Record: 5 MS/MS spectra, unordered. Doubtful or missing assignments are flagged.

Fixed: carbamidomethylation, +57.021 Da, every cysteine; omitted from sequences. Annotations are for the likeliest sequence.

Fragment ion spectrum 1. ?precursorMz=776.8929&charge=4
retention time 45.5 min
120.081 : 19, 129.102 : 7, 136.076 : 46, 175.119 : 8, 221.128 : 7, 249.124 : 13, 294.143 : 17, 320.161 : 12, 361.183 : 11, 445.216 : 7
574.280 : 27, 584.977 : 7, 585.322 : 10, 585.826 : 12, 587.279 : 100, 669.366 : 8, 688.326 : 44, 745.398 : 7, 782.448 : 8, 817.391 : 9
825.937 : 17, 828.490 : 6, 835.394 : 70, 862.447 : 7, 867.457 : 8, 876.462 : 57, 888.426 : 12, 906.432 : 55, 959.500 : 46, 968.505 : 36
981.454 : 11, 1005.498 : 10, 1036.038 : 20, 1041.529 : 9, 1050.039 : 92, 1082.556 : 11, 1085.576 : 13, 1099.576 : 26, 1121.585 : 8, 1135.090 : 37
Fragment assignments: 175.119 y1 +R; 361.183 y3 +GE; 587.279 y5 +PE; 294.143 y5(2+); 688.326 y6 +T; 835.394 y7 +F; 906.432 y8 +A; 1005.498 y9 +V; 669.366 b6; 782.448 b7 +I; 1082.556 b10 +AND; 825.937 b15(2+); 876.462 b16(2+) +T; 968.505 b18(2+) +PS; 1050.039 b19(2+) +Y; 1099.576 b20(2+) +V; 1135.090 b21(2+) +A; 817.391 y7-18; 888.426 y8-18; 867.457 b16-18(2+); 959.500 b18-18(2+); 1041.529 b19-17(2+); 221.128 int FT-28; 249.124 int FT; 320.161 int AFT; 120.081 F immonium; 136.076 Y immonium
Peptide candidates:
1) NGRVEIIANDQGNRITPSYVAFTPEGER via the M+1 peak	0.90
Theoretical neutral mass: 3102.5483 Da
Backbone bonds with an ion: 13 of 27
Protein: Endoplasmic reticulum chaperone BiP (HSPA5, P11021)

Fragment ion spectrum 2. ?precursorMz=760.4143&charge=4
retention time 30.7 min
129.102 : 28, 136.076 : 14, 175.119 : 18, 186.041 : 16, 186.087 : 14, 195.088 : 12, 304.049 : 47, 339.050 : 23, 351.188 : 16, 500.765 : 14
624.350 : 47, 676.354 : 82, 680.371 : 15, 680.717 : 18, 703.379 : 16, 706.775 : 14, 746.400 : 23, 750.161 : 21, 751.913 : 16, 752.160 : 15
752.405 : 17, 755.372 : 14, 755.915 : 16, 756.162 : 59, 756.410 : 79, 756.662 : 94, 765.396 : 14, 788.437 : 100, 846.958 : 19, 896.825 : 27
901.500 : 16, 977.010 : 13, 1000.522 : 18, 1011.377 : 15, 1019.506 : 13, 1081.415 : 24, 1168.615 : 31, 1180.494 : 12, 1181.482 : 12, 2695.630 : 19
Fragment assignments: 175.119 y1 +R; 1000.522 y10; 500.765 y10(2+); 1168.615 y12 +PA; 846.958 y17(2+); 788.437 y22(3+); 896.825 y25(3+) +PLD; 195.088 b2 +GH; 351.188 b3 +R; 676.354 b6 +PLD; 624.350 b16(3+); 755.915 precursor-18(4+); 756.162 precursor-17(4+); 136.076 Y immonium; 756.410 precursor-17(4+) 13C; 756.662 precursor-17(4+) 13C2
Peptide candidates:
1) GHRPLDKKREEAPSLRPAPPPISGGGYR	0.90
Theoretical neutral mass: 3037.6322 Da
Backbone bonds with an ion: 7 of 27
Protein: Fibrinogen beta chain (FGB, P02675)

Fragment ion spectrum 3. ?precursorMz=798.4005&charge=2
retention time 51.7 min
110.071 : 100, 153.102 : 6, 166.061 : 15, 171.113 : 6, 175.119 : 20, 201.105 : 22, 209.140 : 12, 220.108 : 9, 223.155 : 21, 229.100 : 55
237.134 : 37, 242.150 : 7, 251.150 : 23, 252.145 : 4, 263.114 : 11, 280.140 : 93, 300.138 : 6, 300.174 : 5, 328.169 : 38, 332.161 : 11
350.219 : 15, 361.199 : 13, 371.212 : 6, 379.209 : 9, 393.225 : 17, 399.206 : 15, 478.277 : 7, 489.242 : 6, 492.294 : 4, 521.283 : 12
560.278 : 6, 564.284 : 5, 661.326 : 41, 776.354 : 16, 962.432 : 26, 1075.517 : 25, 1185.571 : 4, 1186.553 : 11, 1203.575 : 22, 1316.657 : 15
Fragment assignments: 175.119 y1 +R; 489.242 y4 +GQE; 560.278 y5 +A; 661.326 y6 +T; 776.354 y7 +D; 962.432 y8 +W; 1075.517 y9 +L; 1203.575 y10 +Q; 1316.657 y11 +L; 280.140 b2 +[Carbamyl]-VH; 393.225 b3 +L; 521.283 b4 +Q; 1185.571 y10-18; 1186.553 y10-17; 252.145 a2; 223.155 int HL-28; 242.150 int LQ; 251.150 int HL; 379.209 int HLQ; 492.294 int HLQL; 110.071 H immonium
Peptide candidates:
1) [Carbamyl]-VHLQLWDTAGQER	0.99
Theoretical neutral mass: 1594.7852 Da
Backbone bonds with an ion: 9 of 12
Protein: Ras-related protein Rab-27B (RAB27B, O00194)

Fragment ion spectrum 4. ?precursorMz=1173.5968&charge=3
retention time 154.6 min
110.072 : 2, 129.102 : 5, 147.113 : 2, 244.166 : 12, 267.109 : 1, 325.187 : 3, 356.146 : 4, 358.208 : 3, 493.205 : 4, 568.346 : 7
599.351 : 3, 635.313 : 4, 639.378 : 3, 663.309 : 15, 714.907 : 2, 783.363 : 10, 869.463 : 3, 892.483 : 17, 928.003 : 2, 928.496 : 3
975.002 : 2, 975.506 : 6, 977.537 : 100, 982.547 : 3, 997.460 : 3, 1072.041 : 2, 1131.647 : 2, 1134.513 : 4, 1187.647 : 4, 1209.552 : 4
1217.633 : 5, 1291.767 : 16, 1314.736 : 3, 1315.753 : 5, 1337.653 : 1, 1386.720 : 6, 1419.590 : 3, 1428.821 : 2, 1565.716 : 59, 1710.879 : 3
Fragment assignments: 147.113 y1 +K; 244.166 y2 +P; 358.208 y3 +N; 568.346 y5 +PL; 639.378 y6 +A; 869.463 y8 +TE; 982.547 y9 +L; 892.483 y16(2+); 928.003 y17(2+) +A; 977.537 y18(2+) +V; 129.102 y1-18; 267.109 int EH; 325.187 int PLN; 110.072 H immonium
Peptide candidates:
1) [Acetyl]-IWYHTFYNELRVAPDEHPILLTEAPLNPK	0.90
Theoretical neutral mass: 3517.8034 Da
Backbone bonds with an ion: 10 of 28
Protein: Beta-actin-like protein 2 (ACTBL2, Q562R1)

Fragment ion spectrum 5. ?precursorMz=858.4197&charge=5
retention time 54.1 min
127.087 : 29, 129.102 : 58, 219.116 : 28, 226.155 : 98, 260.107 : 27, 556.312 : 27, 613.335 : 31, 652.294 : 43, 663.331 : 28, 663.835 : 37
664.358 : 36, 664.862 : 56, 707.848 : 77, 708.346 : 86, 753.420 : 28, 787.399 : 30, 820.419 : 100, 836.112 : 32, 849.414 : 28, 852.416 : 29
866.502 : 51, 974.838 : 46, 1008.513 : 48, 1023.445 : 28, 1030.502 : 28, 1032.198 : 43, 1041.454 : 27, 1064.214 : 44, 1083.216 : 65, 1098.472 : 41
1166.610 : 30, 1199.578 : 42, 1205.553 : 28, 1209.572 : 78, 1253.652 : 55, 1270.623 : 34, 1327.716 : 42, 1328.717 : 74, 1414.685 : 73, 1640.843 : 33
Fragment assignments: 787.399 y6; 1414.685 y13; 707.848 y13(2+); 820.419 y15(2+) +PK; 1064.214 y30(3+); 1083.216 y31(3+) +G; 1041.454 b9; 1098.472 b10 +G; 652.294 b6-18; 1023.445 b9-18; 708.346 y13(2+) 13C
Peptide candidates:
1) EPKDEAQNEGPATESEAPLKEDGLLPKPLSSGGEEEEKPR	0.60

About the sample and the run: Source species: Homo sapiens. Cleavage enzyme: trypsin. Precursor fragmentation: HCD.